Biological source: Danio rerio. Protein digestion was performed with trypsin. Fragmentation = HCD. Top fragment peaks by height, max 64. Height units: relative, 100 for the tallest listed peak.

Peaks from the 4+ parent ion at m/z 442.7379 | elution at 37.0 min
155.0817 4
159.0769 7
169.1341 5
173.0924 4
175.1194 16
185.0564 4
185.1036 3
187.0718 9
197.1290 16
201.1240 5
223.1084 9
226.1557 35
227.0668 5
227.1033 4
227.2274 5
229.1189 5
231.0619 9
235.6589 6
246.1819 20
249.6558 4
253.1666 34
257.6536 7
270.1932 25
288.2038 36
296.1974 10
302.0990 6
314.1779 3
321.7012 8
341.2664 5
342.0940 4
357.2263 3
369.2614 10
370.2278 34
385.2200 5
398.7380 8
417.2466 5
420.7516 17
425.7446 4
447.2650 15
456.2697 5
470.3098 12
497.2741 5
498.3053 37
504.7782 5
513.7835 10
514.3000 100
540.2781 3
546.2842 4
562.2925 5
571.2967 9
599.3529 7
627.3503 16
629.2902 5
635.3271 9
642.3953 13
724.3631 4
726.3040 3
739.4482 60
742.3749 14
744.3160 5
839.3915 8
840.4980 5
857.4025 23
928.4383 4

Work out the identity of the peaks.
internal AT-H2O: 155.0817
internal DA-CO: 159.0769
internal AT: 173.0924
y1: 175.1194
internal DA: 187.0718
internal VE-CO: 201.1240
internal PK: 226.1557
internal PE: 227.1033
internal VE: 229.1189
internal DD: 231.0619
b4++: 249.6558
b2-NH3: 253.1666
y4++: 257.6536
b2: 270.1932
y2: 288.2038
internal DDA: 302.0990
b5++: 314.1779
y5++: 321.7012
a3: 341.2664
b3: 369.2614
y6++: 370.2278
internal RVE: 385.2200
y3: 417.2466
y7++: 420.7516
y8-H2O++: 447.2650
y8++: 456.2697
a4: 470.3098
y4-NH3: 497.2741
b4: 498.3053
y9-H2O++: 504.7782
y9++: 513.7835
y4: 514.3000
y10-H2O++: 562.2925
y10++: 571.2967
a5: 599.3529
b5: 627.3503
y5: 642.3953
b6-H2O: 724.3631
y6: 739.4482
b6: 742.3749
b7-H2O: 839.3915
y7: 840.4980
b7: 857.4025
b8: 928.4383

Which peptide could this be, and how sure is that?
IRVEEDDATPKPEIR
Estimated confidence: 99%

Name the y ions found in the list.
y1, y2, y3, y4, y5, y6, y7, y8, y9 and y10.

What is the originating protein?
Amino acid transporter (slc1a5, D7RVS2), residues 499 to 513.

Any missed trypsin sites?
missed=1; after R2.